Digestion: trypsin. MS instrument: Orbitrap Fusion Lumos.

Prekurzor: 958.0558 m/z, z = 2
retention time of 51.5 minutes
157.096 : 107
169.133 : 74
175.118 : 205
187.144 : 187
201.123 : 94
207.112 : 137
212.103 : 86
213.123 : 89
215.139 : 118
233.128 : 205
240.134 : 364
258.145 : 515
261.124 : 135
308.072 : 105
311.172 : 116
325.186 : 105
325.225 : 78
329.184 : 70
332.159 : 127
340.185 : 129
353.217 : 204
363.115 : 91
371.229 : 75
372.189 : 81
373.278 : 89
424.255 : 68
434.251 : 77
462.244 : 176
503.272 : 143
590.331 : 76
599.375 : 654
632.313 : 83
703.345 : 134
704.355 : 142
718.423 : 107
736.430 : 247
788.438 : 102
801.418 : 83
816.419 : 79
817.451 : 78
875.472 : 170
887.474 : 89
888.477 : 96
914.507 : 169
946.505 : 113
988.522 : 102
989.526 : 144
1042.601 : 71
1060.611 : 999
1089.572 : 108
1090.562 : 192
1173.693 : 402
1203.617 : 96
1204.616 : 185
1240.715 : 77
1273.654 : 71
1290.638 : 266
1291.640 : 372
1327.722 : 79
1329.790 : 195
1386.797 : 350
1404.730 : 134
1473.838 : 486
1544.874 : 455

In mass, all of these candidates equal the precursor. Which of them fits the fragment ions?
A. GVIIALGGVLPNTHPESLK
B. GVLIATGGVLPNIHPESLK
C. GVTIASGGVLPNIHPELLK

Option: C; peptide: GVTIASGGVLPNIHPELLK.

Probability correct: 0.99
Annotated peaks: 373.278 (y3), 599.375 (y5), 736.430 (y6), 1060.611 (y9), 1173.693 (y10), 1329.790 (y12), 1386.797 (y13), 1473.838 (y14), 1544.874 (y15), 157.096 (b2), 258.145 (b3), 371.229 (b4), 718.423 (y6-H2O), 1042.601 (y9-H2O), 240.134 (b3-H2O), 353.217 (b4-H2O), 424.255 (b5-H2O), 187.144 (TI-CO internal), 201.123 (VT internal), 212.103 (PN internal), 215.139 (TI internal), 325.186 (LPN internal), 329.184 (IASG internal), 340.185 (PEL internal), 462.244 (PNIH internal)